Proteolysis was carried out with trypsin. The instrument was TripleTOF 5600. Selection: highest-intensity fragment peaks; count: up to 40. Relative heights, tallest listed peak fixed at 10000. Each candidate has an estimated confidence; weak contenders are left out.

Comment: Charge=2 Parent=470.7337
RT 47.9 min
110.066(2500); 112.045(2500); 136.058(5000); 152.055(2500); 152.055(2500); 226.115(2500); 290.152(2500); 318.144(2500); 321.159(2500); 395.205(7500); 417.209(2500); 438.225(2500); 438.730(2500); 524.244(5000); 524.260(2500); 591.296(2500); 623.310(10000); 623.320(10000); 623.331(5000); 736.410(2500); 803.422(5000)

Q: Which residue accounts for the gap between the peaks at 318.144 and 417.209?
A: A gap of 99.065 fits valine (V), residue mass 99.068.

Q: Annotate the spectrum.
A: 395.205 = y3, 524.244 = y4, 623.310 = y5, 736.410 = y6, 318.144 = b3, 417.209 = b4, 321.159 = y2-NH3, 290.152 = a3, 438.730 = precursor-CH4SO 2+

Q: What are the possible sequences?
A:
1. M(ox)GLVEGYR [98%]

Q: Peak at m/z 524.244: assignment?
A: Peak at m/z 524.244, assigned y4: the last 4 residues (EGYR), charge 1+.

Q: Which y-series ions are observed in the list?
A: y3, y4, y5 and y6.

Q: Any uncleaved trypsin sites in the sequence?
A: Zero missed sites.